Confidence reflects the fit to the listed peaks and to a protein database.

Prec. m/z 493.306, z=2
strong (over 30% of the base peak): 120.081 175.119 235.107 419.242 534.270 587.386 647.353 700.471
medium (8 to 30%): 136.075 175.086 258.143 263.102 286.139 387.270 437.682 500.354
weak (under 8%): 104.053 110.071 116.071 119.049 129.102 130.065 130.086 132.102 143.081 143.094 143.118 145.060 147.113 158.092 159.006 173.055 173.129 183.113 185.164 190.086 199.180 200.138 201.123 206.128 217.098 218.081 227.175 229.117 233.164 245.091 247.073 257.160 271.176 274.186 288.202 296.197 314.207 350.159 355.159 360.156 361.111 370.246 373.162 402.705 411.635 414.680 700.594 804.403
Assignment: DGLISLIVR (confidence 99%)
PTMs: none | Elemental formula: C44H80N12O13 | Calculated mass: 984.5968 Da | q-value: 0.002 | Precursor neutral mass: 984.597 Da
Peak annotations:
m/z 145.060: a2
m/z 158.092: y1-NH3
m/z 173.055: b2
m/z 175.119: y1
m/z 257.160: y2-NH3
m/z 258.143: a3
m/z 274.186: y2
m/z 286.139: b3
m/z 296.197: internal-LIS-H2O
m/z 314.207: internal-LIS
m/z 370.246: y3-NH3
m/z 387.270: y3
m/z 500.354: y4
m/z 587.386: y5
m/z 700.471: y6

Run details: In terms of species, the sample is from Drosophila melanogaster. Digestion of the proteins employed trypsin. Fragment spectra were generated by HCD and measured on Q Exactive.